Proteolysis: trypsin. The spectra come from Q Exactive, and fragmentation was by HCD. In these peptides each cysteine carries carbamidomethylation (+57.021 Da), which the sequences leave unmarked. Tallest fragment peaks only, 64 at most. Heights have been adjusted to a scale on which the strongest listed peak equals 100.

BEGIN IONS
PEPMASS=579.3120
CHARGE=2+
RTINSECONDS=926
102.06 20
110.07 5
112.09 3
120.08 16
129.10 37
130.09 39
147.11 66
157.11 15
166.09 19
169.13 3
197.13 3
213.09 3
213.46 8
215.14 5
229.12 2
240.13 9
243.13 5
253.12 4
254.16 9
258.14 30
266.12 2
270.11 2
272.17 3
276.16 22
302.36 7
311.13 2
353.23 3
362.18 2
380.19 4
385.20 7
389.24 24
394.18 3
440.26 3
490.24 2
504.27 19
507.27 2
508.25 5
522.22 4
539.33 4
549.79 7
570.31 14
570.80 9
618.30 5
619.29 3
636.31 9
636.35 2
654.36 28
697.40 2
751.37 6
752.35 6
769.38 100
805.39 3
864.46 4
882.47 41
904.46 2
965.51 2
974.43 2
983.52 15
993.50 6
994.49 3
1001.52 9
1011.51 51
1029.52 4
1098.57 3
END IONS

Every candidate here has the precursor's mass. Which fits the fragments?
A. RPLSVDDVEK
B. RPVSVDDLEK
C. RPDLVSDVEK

It is B, RPVSVDDLEK. Match counts for b and y ions: 8 for A, 17 for B and 8 for C.

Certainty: firm
Labelled peaks: 102.06 = imm. E, 112.09 = imm. R-NH3, 129.10 = y1-H2O, 130.09 = y1-NH3, 147.11 = y1, 169.13 = int(PV-CO), 197.13 = int(PV), 215.14 = int(LE-CO), 229.12 = int(DL), 243.13 = int(LE), 254.16 = b2, 258.14 = y2-H2O, 276.16 = y2, 353.23 = b3, 385.20 = b7++, 389.24 = y3, 440.26 = b4, 504.27 = y4, 539.33 = b5, 570.31 = p-H2O++, 570.80 = p-NH3++, 619.29 = y5, 636.35 = b6-H2O, 654.36 = b6, 751.37 = b7-H2O, 752.35 = b7-NH3, 769.38 = b7, 805.39 = y7, 864.46 = b8-H2O, 882.47 = b8, 904.46 = y8, 983.52 = a9, 993.50 = b9-H2O, 994.49 = b9-NH3, 1001.52 = y9, 1011.51 = b9